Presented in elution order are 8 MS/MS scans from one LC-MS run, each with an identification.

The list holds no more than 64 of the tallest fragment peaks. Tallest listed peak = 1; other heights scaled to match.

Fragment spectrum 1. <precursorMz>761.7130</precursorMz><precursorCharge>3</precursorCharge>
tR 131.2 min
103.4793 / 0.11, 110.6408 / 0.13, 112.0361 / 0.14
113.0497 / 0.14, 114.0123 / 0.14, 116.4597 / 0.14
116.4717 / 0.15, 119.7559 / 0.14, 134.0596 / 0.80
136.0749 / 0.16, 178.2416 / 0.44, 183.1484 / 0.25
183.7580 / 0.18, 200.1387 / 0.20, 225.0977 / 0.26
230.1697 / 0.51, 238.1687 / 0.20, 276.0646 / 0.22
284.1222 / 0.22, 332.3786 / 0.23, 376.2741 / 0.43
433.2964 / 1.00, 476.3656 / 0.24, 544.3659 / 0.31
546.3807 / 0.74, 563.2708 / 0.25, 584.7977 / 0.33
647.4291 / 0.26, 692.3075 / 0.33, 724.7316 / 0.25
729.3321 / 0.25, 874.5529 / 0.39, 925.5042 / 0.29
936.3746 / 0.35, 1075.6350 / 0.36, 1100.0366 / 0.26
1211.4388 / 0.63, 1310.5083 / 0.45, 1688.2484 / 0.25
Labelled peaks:
376.2741 → y1 +K[TMT6plex]
433.2964 → y2 +G
546.3807 → y3 +L
647.4291 → y4 +T
874.5529 → y6 +IN
563.2708 → b3 +[TMT6plex]-MSN[Deamidated]
692.3075 → b4 +E
936.3746 → b6 +ED
1211.4388 → b8 +C[Carbamidomethyl]D
1310.5083 → b9 +V
230.1697 → cleaved tag
Candidate: [TMT6plex]-MSN[Deamidated]EEDC[Carbamidomethyl]DVVINTLGK[TMT6plex] (prob. 0.95)
Error: -0.2 ppm | Matched intensity: 44% | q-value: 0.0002

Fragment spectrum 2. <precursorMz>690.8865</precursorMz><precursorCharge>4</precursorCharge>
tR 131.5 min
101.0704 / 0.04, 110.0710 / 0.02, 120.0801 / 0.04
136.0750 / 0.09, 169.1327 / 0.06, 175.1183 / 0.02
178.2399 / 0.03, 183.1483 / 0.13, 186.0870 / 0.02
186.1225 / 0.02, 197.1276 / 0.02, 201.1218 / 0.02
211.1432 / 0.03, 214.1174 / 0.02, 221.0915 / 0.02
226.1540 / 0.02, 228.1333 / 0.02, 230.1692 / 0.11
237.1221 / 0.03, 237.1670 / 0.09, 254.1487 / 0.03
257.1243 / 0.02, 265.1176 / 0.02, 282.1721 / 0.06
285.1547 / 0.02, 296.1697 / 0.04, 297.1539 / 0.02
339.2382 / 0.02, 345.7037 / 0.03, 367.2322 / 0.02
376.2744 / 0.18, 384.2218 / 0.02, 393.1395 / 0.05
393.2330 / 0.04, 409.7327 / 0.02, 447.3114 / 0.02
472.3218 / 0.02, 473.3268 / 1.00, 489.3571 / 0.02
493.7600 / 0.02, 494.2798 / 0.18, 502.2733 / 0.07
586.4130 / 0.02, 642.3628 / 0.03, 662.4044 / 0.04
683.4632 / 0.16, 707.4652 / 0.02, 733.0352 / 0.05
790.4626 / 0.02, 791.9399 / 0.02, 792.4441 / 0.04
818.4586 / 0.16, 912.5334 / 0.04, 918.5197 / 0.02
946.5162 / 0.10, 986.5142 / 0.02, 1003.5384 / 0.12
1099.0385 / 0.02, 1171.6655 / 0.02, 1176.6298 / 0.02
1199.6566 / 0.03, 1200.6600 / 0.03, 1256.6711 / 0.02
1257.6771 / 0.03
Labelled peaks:
376.2744 → y1 +K[TMT6plex]
473.3268 → y2 +P
237.1670 → y2(2+)
586.4130 → y3 +I
683.4632 → y4 +P
912.5334 → y7 +GGD
393.2330 → b1 +[TMT6plex]-Y
494.2798 → b2 +T
818.4586 → b5 +PVQ
946.5162 → b6 +Q
1003.5384 → b7 +G
1199.6566 → b9 +PV
1256.6711 → b10 +G
986.5142 → b7-NH3
790.4626 → a5
918.5197 → a6
1171.6655 → a9
169.1327 → int(PV-CO)
183.1483 → int(PI-CO)
186.0870 → int(QG)
186.1225 → int(NV-CO)
197.1276 → int(PV)
201.1218 → int(VT)
211.1432 → int(PI)
214.1174 → int(NV)
221.0915 → int(YG)
228.1333 → int(VQ)
237.1221 → int(TY-CO)
254.1487 → int(GPV)
257.1243 → int(QQ)
265.1176 → int(TY)
285.1547 → int(GIN)
367.2322 → int(PVGI)
384.2218 → int(VGIN)
393.1395 → int(YGGD)
101.0704 → imm. Q
136.0750 → imm. Y
230.1692 → cleaved tag
1200.6600 → b9 iso1
1257.6771 → b10 iso1
Candidate: [TMT6plex]-YTPVQQGPVGINVTYGGDPIPK[TMT6plex] picked at isotope +2 (prob. 0.99)
Matched intensity: 82% | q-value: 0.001

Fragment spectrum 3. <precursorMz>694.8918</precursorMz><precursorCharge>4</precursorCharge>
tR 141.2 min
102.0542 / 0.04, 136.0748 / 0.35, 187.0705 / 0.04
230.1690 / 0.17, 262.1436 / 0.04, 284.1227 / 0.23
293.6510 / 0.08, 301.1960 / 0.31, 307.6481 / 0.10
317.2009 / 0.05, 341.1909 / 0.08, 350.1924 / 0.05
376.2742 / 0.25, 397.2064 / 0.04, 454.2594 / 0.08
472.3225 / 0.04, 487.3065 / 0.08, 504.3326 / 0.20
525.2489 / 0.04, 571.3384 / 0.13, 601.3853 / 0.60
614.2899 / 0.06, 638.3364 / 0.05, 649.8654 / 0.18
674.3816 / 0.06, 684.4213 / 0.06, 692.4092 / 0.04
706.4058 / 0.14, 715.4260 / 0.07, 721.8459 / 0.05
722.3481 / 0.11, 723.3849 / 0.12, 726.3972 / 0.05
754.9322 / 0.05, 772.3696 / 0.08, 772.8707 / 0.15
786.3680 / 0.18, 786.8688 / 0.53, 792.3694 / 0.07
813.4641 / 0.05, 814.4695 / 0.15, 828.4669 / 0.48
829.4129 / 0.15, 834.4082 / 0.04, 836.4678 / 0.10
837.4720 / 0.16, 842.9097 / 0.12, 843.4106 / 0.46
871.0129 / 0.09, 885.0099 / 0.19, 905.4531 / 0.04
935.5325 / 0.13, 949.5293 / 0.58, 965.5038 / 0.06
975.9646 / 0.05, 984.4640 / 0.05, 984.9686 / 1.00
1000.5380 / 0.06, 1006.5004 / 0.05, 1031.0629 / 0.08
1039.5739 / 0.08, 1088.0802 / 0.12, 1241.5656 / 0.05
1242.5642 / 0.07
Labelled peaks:
376.2742 → y1 +K[TMT6plex]
504.3326 → y2 +Q
601.3853 → y3 +P
301.1960 → y3(2+)
715.4260 → y4 +N
571.3384 → b4
684.4213 → b5 +L
813.4641 → b6 +E
649.8654 → b10(2+)
706.4058 → b11(2+) +I
754.9322 → b12(2+) +P
828.4669 → b13(2+) +F
885.0099 → b14(2+) +I
949.5293 → b15(2+) +E
1031.0629 → b16(2+) +Y
1088.0802 → b17(2+) +N
487.3065 → y2-NH3
102.0542 → imm. E
136.0748 → imm. Y
230.1690 → cleaved tag
814.4695 → b6 iso1
Candidate: [TMT6plex]-GIGNLETVERIPFIEYNPQK[TMT6plex] picked at isotope +1 (prob. 0.99)
Matched intensity: 45% | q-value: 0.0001

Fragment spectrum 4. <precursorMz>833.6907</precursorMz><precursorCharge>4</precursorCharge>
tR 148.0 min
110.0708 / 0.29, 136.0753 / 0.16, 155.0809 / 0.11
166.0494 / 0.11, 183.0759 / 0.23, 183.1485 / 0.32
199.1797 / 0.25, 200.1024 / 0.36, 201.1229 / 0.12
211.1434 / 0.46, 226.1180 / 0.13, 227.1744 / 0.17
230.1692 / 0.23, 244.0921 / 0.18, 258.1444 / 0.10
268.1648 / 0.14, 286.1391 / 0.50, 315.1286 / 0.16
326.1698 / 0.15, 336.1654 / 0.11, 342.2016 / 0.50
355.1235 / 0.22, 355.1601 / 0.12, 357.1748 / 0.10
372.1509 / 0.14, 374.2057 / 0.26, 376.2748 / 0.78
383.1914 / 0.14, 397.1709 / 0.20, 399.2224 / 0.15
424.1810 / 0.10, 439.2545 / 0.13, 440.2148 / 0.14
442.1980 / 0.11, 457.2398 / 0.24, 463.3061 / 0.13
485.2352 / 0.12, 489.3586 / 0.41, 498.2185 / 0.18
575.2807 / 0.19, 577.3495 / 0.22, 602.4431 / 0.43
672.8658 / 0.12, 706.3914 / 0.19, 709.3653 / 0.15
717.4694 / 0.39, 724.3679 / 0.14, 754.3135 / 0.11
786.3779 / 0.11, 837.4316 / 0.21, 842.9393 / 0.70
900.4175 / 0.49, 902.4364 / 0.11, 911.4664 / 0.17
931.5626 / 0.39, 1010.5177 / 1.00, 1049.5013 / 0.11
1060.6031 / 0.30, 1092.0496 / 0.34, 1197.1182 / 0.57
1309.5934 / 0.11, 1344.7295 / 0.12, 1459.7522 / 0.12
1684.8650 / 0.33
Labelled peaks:
376.2748 → y1 +K[TMT6plex]
489.3586 → y2 +I
602.4431 → y3 +L
717.4694 → y4 +D
931.5626 → y6 +VD
1060.6031 → y7 +E
1344.7295 → y9 +FH
672.8658 → y9(2+)
1459.7522 → y10 +D
1684.8650 → y12 +PQ
842.9393 → y12(2+)
911.4664 → y13(2+) +H
1010.5177 → y15(2+) +PT
1092.0496 → y16(2+) +Y
1197.1182 → y18(2+) +PL
200.1024 → b2 +AQ
315.1286 → b3 +D
372.1509 → b4 +G
485.2352 → b5 +I
183.0759 → b2-NH3
355.1235 → b4-NH3
457.2398 → a5
183.1485 → int(LP-CO)
199.1797 → int(II-CO)
211.1434 → int(LP)
226.1180 → int(PQ)
227.1744 → int(II)
244.0921 → int(QD)
286.1391 → int(DGI)
326.1698 → int(DLP)
336.1654 → int(PTH)
342.2016 → int(ILD)
374.2057 → int(PLY)
399.2224 → int(DGII)
439.2545 → int(LDLP)
709.3653 → int(PLYPTH)
754.3135 → int(PQDFHE)
110.0708 → imm. H
136.0753 → imm. Y
230.1692 → cleaved tag
Candidate: AQDGIILDLPLYPTHPQDFHEVDDLIK[TMT6plex] (prob. 0.99)
Error: -0.1 ppm | Matched intensity: 76% | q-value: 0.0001

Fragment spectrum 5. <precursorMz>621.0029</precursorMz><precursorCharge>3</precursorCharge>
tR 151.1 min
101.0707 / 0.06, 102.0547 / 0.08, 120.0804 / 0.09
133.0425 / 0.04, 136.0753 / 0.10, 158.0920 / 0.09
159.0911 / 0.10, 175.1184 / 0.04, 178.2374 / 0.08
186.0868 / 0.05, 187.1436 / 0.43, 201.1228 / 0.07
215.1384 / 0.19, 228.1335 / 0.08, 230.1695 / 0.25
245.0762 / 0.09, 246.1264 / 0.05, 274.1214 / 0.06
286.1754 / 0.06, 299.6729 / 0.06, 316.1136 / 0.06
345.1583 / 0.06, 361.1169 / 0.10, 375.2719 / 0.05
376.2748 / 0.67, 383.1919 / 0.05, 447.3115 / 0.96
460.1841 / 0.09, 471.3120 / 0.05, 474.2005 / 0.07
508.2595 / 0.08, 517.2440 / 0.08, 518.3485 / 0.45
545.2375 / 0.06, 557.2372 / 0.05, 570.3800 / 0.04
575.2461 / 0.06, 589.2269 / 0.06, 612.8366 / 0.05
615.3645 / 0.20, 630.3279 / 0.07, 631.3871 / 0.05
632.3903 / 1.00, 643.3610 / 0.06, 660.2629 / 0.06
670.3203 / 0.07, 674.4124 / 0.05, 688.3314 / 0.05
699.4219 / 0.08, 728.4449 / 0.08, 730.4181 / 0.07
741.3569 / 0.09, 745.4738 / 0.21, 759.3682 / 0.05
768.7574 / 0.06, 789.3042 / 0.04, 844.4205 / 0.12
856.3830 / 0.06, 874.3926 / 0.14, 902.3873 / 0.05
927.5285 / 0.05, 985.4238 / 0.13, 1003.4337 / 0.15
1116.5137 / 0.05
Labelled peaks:
376.2748 → y1 +K[TMT6plex]
447.3115 → y2 +A
518.3485 → y3 +A
632.3903 → y4 +N
745.4738 → y5 +I
215.1384 → b2 +TI
286.1754 → b3 +A
575.2461 → b5 +EC[Carbamidomethyl]
688.3314 → b6 +L
759.3682 → b7 +A
874.3926 → b8 +D
1003.4337 → b9 +E
1116.5137 → b10 +L
615.3645 → y4-NH3
728.4449 → y5-NH3
557.2372 → b5-H2O
670.3203 → b6-H2O
741.3569 → b7-H2O
856.3830 → b8-H2O
985.4238 → b9-H2O
187.1436 → a2
158.0920 → int(NA-CO)
186.0868 → int(NA)
228.1335 → int(IN)
245.0762 → int(DE)
246.1264 → int(C[Carbamidomethyl]L-CO)
274.1214 → int(C[Carbamidomethyl]L)
316.1136 → int(ADE)
345.1583 → int(C[Carbamidomethyl]LA)
361.1169 → int(AEC[Carbamidomethyl])
460.1841 → int(C[Carbamidomethyl]LAD)
474.2005 → int(IAEC[Carbamidomethyl])
102.0547 → imm. E
133.0425 → imm. C(cam)
230.1695 → cleaved tag
Candidate: TIAEC[Carbamidomethyl]LADELINAAK[TMT6plex] (prob. 0.99)
Error: +0.2 ppm | Matched intensity: 77% | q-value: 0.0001

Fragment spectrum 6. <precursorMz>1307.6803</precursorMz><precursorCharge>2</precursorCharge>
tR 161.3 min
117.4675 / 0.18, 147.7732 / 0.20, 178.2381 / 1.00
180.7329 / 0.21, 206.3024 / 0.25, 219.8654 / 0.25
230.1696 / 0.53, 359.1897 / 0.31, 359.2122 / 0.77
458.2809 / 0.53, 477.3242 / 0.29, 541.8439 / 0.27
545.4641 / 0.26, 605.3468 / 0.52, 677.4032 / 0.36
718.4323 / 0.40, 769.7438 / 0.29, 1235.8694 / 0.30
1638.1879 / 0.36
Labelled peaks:
477.3242 → y2 +TK[TMT6plex]
677.4032 → y4 +AE
359.2122 → b1 +[TMT6plex]-E
458.2809 → b2 +V
605.3468 → b3 +F
718.4323 → b4 +I
230.1696 → cleaved tag
Candidate: [TMT6plex]-EVFIQTLDDLTWMDAETK[TMT6plex] picked at isotope +1 (prob. 0.90)
Matched intensity: 47% | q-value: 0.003

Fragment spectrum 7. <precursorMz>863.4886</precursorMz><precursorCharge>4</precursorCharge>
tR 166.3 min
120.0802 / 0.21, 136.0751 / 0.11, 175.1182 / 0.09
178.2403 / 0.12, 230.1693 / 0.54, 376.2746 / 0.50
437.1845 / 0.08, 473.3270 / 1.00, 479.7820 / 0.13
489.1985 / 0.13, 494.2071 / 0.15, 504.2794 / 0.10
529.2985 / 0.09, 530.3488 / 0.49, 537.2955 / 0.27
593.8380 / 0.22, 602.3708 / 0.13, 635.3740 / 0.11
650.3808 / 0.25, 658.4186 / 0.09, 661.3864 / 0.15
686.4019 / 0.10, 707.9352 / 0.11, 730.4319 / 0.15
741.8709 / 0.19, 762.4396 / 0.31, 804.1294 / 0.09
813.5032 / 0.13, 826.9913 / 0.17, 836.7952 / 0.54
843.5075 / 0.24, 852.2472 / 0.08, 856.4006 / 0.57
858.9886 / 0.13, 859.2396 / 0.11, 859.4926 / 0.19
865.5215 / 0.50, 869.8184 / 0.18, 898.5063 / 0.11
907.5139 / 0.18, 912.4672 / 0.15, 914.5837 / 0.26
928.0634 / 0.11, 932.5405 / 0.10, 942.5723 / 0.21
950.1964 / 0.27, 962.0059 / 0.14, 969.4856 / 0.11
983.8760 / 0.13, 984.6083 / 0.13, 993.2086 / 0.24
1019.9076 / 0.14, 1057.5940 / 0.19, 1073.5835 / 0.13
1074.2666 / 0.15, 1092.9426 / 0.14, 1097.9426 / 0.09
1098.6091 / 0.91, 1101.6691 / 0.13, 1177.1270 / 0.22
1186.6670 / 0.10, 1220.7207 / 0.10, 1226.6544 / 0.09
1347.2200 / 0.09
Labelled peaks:
376.2746 → y1 +K[TMT6plex]
473.3270 → y2 +P
602.3708 → y3 +E
730.4319 → y4 +Q
843.5075 → y5 +L
942.5723 → y6 +V
1057.5940 → y7 +D
529.2985 → y7(2+)
707.9352 → y8(2+) +K[TMT6plex]
928.0634 → y12(2+)
984.6083 → y13(2+) +L
865.5215 → y18(3+)
1019.9076 → y22(3+)
856.4006 → b5
969.4856 → b6 +I
741.8709 → b10(2+)
912.4672 → b13(2+) +LEV
962.0059 → b14(2+) +V
836.7952 → b17(3+) +LK[TMT6plex]D
869.8184 → b18(3+) +V
907.5139 → b19(3+) +L
950.1964 → b20(3+) +Q
993.2086 → b21(3+) +E
858.9886 → precursor-NH3(4+)
120.0802 → imm. F
136.0751 → imm. Y
230.1693 → cleaved tag
859.2396 → precursor-NH3(4+) iso1
859.4926 → precursor-NH3(4+) iso2
Candidate: [TMT6plex]-YSNFDILRDELEVVLK[TMT6plex]DVLQEPK[TMT6plex] picked at isotope +1 (prob. 0.90)
Matched intensity: 55% | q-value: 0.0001

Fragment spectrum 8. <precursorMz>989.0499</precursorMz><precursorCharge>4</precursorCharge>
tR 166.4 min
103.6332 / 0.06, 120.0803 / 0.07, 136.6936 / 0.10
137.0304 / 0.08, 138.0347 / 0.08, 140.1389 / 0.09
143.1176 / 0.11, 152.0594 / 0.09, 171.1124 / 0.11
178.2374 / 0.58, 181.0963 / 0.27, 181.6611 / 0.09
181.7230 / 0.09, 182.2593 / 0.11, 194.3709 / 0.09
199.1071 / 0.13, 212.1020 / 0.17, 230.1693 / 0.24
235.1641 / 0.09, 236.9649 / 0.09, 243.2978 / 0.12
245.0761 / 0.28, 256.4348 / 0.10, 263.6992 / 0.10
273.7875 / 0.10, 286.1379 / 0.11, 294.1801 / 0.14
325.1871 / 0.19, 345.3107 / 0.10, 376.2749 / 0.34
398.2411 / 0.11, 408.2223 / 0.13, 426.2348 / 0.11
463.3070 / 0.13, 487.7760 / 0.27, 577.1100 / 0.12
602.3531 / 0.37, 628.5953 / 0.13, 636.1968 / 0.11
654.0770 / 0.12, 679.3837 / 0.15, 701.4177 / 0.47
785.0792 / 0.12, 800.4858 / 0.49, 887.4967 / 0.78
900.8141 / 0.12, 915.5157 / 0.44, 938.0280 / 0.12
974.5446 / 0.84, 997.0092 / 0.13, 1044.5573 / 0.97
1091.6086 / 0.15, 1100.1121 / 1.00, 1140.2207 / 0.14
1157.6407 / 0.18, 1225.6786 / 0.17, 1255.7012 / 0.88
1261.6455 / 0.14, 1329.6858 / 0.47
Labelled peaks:
376.2749 → y1 +K[TMT6plex]
974.5446 → y6
487.7760 → y6(2+)
887.4967 → y13(2+)
938.0280 → y14(2+) +T
1100.1121 → y17(2+) +PNL
1255.7012 → y20(2+) +PTL
602.3531 → b3 +[TMT6plex]-MIQ
701.4177 → b4 +V
800.4858 → b5 +V
915.5157 → b6 +D
1044.5573 → b7 +E
1157.6407 → b8 +I
1329.6858 → b10 +DG
1091.6086 → y17-NH3(2+)
143.1176 → int(GI-CO)
171.1124 → int(GI)
181.0963 → int(PT-H2O)
199.1071 → int(PT)
212.1020 → int(PN)
245.0761 → int(DE)
286.1379 → int(IDG)
325.1871 → int(LPN)
426.2348 → int(TLPN)
120.0803 → imm. F
230.1693 → cleaved tag
Candidate: [TMT6plex]-MIQVVDEIDGIPTLPNLTPLFITIDPERDTK[TMT6plex] picked at isotope +1 (prob. 0.90)
Matched intensity: 70% | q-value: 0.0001

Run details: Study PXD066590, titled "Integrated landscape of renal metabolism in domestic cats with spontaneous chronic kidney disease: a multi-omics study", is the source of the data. The sample comes from Felis catus. Tissue bead-beaten in RIPA, spiked with beta-lactoglobulin, reduced, alkylated, acetone precipitated, trypsin/Lys-C digested, TMT 6-plex labelled, pooled, RP and SCX cleaned; nanoLC-MS/MS on Orbitrap Fusion Lumos, three injections per TMT set. Recorded for this sample: material: kidney cortex. The digest was prepared with trypsin. Instrument: Orbitrap Fusion Lumos.